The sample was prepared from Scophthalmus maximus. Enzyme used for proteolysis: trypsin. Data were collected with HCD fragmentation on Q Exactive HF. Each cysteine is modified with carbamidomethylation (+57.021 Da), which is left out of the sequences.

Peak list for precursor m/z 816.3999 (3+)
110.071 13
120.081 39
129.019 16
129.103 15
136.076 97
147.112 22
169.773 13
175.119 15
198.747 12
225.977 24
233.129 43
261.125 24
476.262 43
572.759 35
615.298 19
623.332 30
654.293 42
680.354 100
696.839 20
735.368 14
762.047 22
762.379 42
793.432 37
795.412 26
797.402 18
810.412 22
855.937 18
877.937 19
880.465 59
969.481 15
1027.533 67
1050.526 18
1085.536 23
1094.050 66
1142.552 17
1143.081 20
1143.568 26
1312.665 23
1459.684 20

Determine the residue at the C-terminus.
Arginine [R].

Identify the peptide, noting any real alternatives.
YPSYVQHIM(ox)GDIFSLGFGPFR
Confidence: 99%
Other candidates: none

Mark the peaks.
[(680.35, "y6"), (136.08, "immonium Y"), (1027.53, "y9"), (1094.05, "y19++"), (880.47, "y8"), (233.13, "a2"), (476.26, "y4"), (654.29, "b11++"), (762.38, "y20+++ isotope"), (120.08, "immonium F"), (793.43, "y7"), (623.33, "y5"), (261.13, "b2"), (1085.54, "y19-NH3++"), (1312.67, "y12"), (762.05, "y20+++"), (810.41, "prec-H2O+++"), (1459.68, "y13"), (1050.53, "y18++"), (1142.55, "y20++"), (175.12, "y1"), (110.07, "immonium H")]